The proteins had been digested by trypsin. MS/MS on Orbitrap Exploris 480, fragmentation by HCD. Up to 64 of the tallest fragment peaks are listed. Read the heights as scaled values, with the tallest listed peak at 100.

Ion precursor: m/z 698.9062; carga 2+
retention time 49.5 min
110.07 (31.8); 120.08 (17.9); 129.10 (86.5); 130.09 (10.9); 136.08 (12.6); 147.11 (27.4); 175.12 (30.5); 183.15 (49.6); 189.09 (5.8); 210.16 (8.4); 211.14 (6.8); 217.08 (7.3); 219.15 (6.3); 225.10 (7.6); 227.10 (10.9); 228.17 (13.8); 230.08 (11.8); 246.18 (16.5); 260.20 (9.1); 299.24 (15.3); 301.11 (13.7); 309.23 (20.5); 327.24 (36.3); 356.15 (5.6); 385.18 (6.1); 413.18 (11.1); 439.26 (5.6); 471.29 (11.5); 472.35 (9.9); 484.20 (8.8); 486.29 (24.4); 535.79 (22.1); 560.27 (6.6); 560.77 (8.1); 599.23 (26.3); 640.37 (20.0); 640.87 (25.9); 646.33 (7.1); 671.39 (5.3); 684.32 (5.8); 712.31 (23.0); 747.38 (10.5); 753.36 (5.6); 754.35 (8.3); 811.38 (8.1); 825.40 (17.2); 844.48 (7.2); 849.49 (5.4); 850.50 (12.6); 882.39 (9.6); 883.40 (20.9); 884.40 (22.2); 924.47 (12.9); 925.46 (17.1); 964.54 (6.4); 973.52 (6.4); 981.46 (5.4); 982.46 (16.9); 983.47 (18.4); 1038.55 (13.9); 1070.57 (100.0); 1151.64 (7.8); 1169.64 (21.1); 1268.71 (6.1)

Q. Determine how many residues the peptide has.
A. A total of 12 residues.

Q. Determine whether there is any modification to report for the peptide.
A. No, none.

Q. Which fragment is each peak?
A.
- 147.11: y1
- 246.18: y2
- 472.35: y4
- 844.48: y7
- 973.52: y8
- 1070.57: y9
- 535.79: y9++
- 1169.64: y10
- 1268.71: y11
- 228.17: b2
- 327.24: b3
- 925.46: b8
- 1038.55: b9
- 129.10: y1-H2O
- 130.09: y1-NH3
- 210.16: b2-H2O
- 211.14: b2-NH3
- 309.23: b3-H2O
- 299.24: a3
- 356.15: PEE internal
- 484.20: PEEQ internal
- 599.23: PEEQD internal
- 712.31: PEEQDI internal

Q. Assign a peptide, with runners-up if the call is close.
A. KVVPEEQDIIVK
Confidence: 0.99
Other possibilities: none found

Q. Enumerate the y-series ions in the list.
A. y1, y2, y4, y7, y8, y9, y10 and y11.

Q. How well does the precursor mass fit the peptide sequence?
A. Referenced to the computed m/z of 698.9059, the error is +0.4 ppm.

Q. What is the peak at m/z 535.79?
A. That's y9++ at m/z 535.79, in other words the last 9 residues (PEEQDIIVK), charge 2+.

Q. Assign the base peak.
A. The annotation at m/z 1070.57 is y9, which stands for the last 9 residues (PEEQDIIVK), charge 1+.